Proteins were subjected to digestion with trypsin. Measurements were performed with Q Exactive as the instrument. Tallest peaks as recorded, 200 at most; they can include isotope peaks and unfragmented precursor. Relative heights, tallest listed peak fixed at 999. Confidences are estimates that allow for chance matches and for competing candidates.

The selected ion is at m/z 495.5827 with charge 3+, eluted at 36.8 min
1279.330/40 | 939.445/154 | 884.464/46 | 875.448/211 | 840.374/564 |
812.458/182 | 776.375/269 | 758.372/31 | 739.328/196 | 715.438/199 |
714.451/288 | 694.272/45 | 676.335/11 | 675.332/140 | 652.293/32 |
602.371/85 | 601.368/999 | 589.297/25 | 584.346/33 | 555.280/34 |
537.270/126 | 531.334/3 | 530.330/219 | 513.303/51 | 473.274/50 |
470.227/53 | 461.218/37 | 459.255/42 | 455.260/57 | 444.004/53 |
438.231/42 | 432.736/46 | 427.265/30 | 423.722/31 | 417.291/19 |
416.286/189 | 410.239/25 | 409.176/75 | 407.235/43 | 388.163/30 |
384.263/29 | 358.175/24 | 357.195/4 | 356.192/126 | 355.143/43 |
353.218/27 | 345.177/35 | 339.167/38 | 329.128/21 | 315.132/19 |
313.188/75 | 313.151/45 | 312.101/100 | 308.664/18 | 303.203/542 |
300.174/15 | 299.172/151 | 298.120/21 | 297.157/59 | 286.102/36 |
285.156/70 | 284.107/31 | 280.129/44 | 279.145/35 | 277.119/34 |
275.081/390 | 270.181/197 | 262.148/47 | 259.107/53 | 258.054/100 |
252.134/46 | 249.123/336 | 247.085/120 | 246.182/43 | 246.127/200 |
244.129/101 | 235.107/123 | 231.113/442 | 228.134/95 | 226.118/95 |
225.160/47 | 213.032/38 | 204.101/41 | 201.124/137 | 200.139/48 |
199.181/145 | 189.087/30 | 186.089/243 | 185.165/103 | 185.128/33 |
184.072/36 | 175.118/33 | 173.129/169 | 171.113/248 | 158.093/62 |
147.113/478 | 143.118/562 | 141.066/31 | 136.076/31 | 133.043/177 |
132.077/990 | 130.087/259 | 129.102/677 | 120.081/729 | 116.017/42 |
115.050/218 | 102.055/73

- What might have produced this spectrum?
  EFVGIVTSDKM(ox)DK, 90% / EFVGLVTSDKM(ox)DK, 10%

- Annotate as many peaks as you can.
  102.055,a1
120.081,immonium F
129.102,y1-H2O
130.087,y1-NH3
147.113,y1
244.129,y2-H2O
249.123,a2
259.107,b2-H2O
270.181,VGI internal
277.119,b2
345.177,y3-CH4SO
358.175,b3-H2O
409.176,y3
461.218,y8-H2O++
470.227,y8++
473.274,y4-CH4SO
537.270,y4
555.280,y10++
652.293,y5
675.332,y6-CH4SO
676.335,y6-CH4SO iso1
739.328,y6
776.375,y7-CH4SO
840.374,y7
875.448,y8-CH4SO
939.445,y8
Further peaks fit a co-eluting peptide: NC(cam)LANIGVK/2 at m/z 494.77, with y2 246.182, b2 275.081, y3 303.203, b3 388.163, y4 416.286, y5 530.330, y6 601.368, y7 714.451